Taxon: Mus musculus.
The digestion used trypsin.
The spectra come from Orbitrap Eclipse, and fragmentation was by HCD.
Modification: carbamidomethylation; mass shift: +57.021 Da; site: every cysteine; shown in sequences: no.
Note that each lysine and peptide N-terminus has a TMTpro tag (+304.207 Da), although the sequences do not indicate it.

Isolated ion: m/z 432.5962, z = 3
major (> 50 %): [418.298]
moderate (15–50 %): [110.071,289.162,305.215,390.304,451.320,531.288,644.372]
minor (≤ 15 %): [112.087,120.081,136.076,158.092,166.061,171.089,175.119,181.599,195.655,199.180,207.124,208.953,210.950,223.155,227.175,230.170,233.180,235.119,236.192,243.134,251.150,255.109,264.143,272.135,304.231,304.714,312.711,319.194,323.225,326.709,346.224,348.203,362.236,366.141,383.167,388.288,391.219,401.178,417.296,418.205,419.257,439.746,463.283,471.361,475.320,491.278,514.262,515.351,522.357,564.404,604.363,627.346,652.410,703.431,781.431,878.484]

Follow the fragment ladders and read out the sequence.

The precursor ion (m/z 432.5962, charge 3+) has a neutral mass of 1294.767 Da.

With water plus a proton (19.018) as the starting point, the y ladder from the C-terminus reads:
y1 175.119: +156.101 = R
y2 289.162: +114.043 = N
y3 418.205: +129.043 = E
y4 531.288: +113.083 = L/I
y5 644.372: +113.084 = L/I
y6 781.431: +137.059 = H
y7 878.484: +97.053 = P
Subtract the last y ion from the whole peptide (MH+): 417.29 = L/I with the terminal +304.21

Start at 1.007 (a proton) and follow the b series from the N-terminus:
b1 418.298: +417.291 = L/I with the terminal +304.21
b2 515.351: +97.053 = P
b3 652.410: +137.059 = H

Peptide match LPHLIENR; calc. mass 1294.768 Da. The ladders do not distinguish L from I.

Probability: 0.99
What each peak is:
110.071,imm H
112.087,imm R-NH3
158.092,y1-NH3
175.119,y1
199.180,internal LI-CO
207.124,internal PH-CO
223.155,internal HL-CO
227.175,internal LI
235.119,internal PH
243.134,internal IE
251.150,internal HL
272.135,y2-NH3
289.162,y2
305.215,intact tag
326.709,b3++
348.203,internal PHL
390.304,a1
391.219,y6++
401.178,y3-NH3
418.205,y3
418.298,b1
439.746,y7++
514.262,y4-NH3
515.351,b2
531.288,y4
627.346,y5-NH3
644.372,y5
652.410,b3
781.431,y6
878.484,y7